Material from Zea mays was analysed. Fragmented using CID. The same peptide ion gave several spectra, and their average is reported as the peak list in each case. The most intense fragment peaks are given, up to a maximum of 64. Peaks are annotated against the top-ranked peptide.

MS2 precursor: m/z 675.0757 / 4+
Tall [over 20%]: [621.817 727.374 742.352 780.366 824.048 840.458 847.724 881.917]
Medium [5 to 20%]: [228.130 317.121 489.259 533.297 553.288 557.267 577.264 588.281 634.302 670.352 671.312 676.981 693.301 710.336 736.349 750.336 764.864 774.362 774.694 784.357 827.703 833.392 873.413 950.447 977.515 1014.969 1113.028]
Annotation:
y5: 533.297
y6: 670.352
y7: 727.374
y8: 840.458
y9: 977.515
y9++: 489.259
y10++: 553.288
y11++: 621.817
y14++: 736.349
y15++: 764.864
y16++: 833.392
y17++: 881.917
y17+++: 588.281
y18++: 950.447
y19++: 1014.969
y19+++: 676.981
y21++: 1113.028
y21+++: 742.352
y22+++: 780.366
y23+++: 824.048
y24+++: 847.724
b3: 228.130
y17-NH3++: 873.413
internal AMN: 317.121
Proposed sequence: GVAMNPVEHPHGGGN(deam)HQHIGHASTVR
Certainty: very likely, 95%
Modified residues: deamidation on N15 | Chemical formula: C113H173N41O35S | Theoretical neutral mass: 2696.2738 Da | Bonds covered: 17 of 25 | Order not fixed by the main ion series: G1-V2, P6-V7, G13-N15, A22-R26